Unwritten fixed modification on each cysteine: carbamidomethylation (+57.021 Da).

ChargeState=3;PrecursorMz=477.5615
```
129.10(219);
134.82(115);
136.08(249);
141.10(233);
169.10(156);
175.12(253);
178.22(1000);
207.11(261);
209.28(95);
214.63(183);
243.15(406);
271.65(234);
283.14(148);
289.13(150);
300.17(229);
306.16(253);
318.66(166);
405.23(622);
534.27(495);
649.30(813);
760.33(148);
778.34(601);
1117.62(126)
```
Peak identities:
y1 +R: 175.12
y2 +M: 306.16
y3 +V: 405.23
y4 +E: 534.27
y5 +D: 649.30
y6 +E: 778.34
b2 +PA: 169.10
b3 +N: 283.14
y2-NH3: 289.13
y6-H2O: 760.33
b5-NH3(2+): 318.66
a2: 141.10
ID: PANK[GG]QEDEVMR
Estimated confidence: 0.99
Mods: a diglycine remnant of ubiquitin on K4 | Calculated mass: 1429.6620 Da | Matched intensity: 56% | Bonds covered: 8 of 10 | Protein's organism: Homo sapiens | Precursor neutral mass: 1429.663 Da | Stretches of unproven order: P1-A2, K4-Q5

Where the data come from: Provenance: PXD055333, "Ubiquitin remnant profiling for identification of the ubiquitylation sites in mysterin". The biological material was derived from Homo sapiens. Conditions of this sample: strain: HEK293T; material: cells; genotype: mysterin RING finger mutant (H4014N) overexpression; extract: K-ε-GG ubiquitin remnant peptide enrichment. Cleaved with trypsin. Instrument: Orbitrap Fusion Lumos, HCD.